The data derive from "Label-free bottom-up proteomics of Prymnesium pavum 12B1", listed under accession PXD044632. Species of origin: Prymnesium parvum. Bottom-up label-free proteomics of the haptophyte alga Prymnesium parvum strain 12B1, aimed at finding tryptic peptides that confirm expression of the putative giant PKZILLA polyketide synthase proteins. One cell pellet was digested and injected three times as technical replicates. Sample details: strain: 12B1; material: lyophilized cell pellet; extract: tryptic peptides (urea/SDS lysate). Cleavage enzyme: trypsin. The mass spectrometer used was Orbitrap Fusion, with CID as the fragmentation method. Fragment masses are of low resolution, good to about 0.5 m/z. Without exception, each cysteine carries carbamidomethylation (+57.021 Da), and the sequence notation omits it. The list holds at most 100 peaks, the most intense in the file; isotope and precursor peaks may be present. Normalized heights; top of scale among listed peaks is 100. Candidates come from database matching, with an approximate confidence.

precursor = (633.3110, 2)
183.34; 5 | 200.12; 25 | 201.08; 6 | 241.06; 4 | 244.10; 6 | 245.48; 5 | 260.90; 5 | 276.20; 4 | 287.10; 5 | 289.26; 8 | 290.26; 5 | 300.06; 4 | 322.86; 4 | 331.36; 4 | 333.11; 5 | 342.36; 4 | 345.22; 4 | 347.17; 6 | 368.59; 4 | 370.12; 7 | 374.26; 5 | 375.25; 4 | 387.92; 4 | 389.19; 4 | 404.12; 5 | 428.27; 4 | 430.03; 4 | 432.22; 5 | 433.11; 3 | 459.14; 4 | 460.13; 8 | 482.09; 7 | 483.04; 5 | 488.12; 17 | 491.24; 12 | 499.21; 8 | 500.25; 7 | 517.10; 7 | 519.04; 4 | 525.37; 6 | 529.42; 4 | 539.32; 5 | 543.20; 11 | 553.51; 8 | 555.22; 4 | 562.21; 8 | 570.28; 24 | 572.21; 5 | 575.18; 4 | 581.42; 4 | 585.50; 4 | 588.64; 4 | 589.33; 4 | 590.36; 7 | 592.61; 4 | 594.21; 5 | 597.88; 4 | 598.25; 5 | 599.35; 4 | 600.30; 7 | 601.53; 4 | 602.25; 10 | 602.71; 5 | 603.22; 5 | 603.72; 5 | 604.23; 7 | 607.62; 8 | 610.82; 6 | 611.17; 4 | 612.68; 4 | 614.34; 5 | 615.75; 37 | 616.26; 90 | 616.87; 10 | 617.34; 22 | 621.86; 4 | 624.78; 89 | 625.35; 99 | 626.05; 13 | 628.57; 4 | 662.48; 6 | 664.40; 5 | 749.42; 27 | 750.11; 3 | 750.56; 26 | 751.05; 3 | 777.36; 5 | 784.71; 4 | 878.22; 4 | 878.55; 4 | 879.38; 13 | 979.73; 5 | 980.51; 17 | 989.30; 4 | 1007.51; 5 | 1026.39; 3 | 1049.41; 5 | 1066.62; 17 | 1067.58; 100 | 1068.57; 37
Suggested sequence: AQSTESTAETLK, 95%
Mass error: -5.7 ppm | Matched intensity: 20% | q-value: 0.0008 | Order not fixed by the main ion series: A1-Q2, T7-K12
Assignments:
624.78  parent-H2O++
749.42  y7
200.12  b2
1066.62  y10
543.20  y5-H2O
499.21  b5-H2O
370.12  b4-H2O
604.23  b6
517.10  b5
662.48  y6
287.10  b3
878.55  y8